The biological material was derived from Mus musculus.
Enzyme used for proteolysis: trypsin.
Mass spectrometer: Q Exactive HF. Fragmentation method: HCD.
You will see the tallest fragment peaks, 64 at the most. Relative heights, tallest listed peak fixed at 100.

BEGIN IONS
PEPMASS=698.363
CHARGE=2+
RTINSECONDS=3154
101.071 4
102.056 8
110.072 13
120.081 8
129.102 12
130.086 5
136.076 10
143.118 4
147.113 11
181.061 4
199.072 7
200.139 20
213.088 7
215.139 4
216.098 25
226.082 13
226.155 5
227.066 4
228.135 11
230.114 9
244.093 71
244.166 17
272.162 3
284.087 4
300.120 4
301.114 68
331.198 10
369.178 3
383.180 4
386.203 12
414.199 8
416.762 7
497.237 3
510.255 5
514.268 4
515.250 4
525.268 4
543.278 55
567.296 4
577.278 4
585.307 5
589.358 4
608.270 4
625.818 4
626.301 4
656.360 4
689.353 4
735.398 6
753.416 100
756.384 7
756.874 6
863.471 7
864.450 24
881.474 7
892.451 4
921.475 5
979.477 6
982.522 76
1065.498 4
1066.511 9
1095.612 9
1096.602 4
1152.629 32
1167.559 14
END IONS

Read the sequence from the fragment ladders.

The precursor has m/z 698.363 and charge 2+, which gives a neutral mass of 1394.711 Da.

y ions in order from the C-terminus, measured from water plus a proton (19.018):
y1 147.113: +128.095 = K
y2 244.166: +97.053 = P
y3 331.198: +87.032 = S
y5 543.278: +212.080 = possibly D + P
y6 656.360: +113.082 = L/I
y7 753.416: +97.056 = P
y8 881.474: +128.058 = Q
y9 982.522: +101.048 = T
y10 1095.612: +113.090 = L/I
y11 1152.629: +57.017 = G
From the last y ion to the intact peptide (MH+): 243.09 = possibly D + Q, or E + N, or G + W

In the b series, reading runs from the N-terminus and begins at a proton (1.007):
b2 244.093: +243.086 = possibly D + Q, or E + N, or G + W
b3 301.114: +57.021 = G
b4 414.199: +113.085 = L/I
b5 515.250: +101.051 = T

These steps get as far as <gap 243.086>GLTQPL<gap 212.080>SPK, leaving the gaps open. Each L may be isoleucine.

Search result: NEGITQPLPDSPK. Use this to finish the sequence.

- NE: calculated 243.086, observed 243.086
- PD: calculated 212.080, observed 212.080
Total: 1394.704 Da calculated, 1394.711 Da from the precursor.

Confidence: secure, 99%
Fragment assignments: 753.416 = y7+; 982.522 = y9+; 244.093 = b2+; 301.114 = b3+; 543.278 = y5+; 1152.629 = y11+; 216.098 = a2+; 864.450 = y8-NH3+; 244.166 = y2+; 226.082 = b2-H2O+; 386.203 = a4+; 129.102 = y1-H2O+; 147.113 = y1+; 331.198 = y3+; 1095.612 = y10+; 230.114 = int TQ; 414.199 = b4+; 102.056 = imm E; 863.471 = y8-H2O+; 881.474 = y8+; 213.088 = int PD; 735.398 = y7-H2O+; 130.086 = y1-NH3+; 226.155 = y2-H2O+; 510.255 = int PLPDS; 515.250 = b5+; 689.353 = parent-H2O++; 284.087 = b3-NH3+; 101.071 = imm Q; 656.360 = y6+; 525.268 = y5-H2O+; 215.139 = int IT; 227.066 = b2-NH3+; 300.120 = int PDS; 272.162 = int GIT; 497.237 = b5-H2O+